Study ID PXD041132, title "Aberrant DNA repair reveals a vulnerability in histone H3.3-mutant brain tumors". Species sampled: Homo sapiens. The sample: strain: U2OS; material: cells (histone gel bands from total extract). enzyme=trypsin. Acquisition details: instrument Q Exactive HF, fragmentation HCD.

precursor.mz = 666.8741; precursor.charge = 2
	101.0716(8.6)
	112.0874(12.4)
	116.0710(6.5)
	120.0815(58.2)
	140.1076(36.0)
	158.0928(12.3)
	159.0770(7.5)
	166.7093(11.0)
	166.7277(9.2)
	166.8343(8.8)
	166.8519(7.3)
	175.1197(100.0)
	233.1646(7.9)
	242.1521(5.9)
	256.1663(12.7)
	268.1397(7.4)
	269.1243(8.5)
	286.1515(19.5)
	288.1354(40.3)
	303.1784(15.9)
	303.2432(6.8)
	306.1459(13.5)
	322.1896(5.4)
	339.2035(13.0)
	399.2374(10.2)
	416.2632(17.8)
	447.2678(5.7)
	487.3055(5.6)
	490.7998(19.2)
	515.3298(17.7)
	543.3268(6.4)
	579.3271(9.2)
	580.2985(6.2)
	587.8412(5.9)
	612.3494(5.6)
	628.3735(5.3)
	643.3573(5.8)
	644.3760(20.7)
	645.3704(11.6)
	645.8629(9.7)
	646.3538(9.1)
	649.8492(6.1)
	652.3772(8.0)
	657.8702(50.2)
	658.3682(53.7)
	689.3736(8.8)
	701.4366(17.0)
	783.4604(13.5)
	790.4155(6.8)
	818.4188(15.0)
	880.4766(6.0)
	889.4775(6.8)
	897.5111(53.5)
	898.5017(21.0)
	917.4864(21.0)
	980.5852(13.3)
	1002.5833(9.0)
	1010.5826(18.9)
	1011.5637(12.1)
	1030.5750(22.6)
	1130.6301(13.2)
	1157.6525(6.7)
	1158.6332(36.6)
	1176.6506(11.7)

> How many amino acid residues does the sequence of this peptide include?
The peptide is 11 residues long.

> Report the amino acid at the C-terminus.
Arginine (R)

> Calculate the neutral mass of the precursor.
It comes to 1331.734 Da, via (m/z − 1.00728) × 2.

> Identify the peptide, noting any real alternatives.
ASFLNREVLQR
Certainty: 99%

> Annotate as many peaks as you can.
101.0716 [immonium Q]; 112.0874 [immonium R-NH3]; 120.0815 [immonium F]; 158.0928 [y1-NH3]; 159.0770 [b2]; 175.1197 [y1]; 242.1521 [LQ internal]; 286.1515 [y2-NH3]; 288.1354 [b3-H2O]; 303.1784 [y2]; 306.1459 [b3]; 399.2374 [y3-NH3]; 416.2632 [y3]; 515.3298 [y4]; 579.3271 [y9-NH3^2]; 587.8412 [y9^2]; 644.3760 [y5]; 657.8702 [prec-H2O^2]; 658.3682 [prec-NH3^2]; 689.3736 [b6]; 818.4188 [b7]; 917.4864 [b8]; 1002.5833 [a9]; 1010.5826 [y8-NH3]; 1030.5750 [b9]; 1130.6301 [a10]; 1157.6525 [y9-NH3]; 1158.6332 [b10]

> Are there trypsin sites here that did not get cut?
1 altogether: after R6.